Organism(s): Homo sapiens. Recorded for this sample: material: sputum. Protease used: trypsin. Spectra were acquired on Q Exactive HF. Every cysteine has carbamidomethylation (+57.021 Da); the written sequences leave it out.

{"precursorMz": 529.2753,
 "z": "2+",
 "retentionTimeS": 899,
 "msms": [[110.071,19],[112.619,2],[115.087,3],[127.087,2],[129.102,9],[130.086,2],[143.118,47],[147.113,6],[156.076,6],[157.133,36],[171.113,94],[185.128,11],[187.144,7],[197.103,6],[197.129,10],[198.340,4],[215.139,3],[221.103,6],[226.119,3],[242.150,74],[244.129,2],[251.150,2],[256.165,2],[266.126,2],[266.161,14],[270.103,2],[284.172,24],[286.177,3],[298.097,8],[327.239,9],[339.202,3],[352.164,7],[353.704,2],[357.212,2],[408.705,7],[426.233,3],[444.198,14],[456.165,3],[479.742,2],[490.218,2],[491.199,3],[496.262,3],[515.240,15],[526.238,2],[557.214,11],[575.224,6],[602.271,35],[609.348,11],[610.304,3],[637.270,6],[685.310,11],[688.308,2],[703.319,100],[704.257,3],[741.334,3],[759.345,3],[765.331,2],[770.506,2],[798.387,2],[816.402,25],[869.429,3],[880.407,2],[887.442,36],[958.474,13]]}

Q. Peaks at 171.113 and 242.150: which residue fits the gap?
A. Here the gap is 71.037, a match for alanine (A) with its residue mass of 71.037.

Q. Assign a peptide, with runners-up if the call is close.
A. VAAITSACHK
Reliability: 99%

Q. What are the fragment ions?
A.
mz,ion
703.32,y6
171.11,b2
242.15,b3
143.12,a2
157.13,int. AI-28
887.44,y8
602.27,y5
816.40,y7
284.17,y2
110.07,immonium H
515.24,y4
444.20,y3
266.16,y2-18
958.47,y9
685.31,y6-18
185.13,int. AI
197.13,int. IT-18
129.10,y1-18
298.10,int. CH
187.14,int. IT-28
408.71,y7^2
352.16,y6^2
147.11,y1
869.43,y8-18
456.17,int. SACH
215.14,int. IT
286.18,int. AIT
798.39,y7-18
479.74,y9^2
130.09,y1-17
270.10,int. CH-28
256.17,int. AAI
357.21,int. AAIT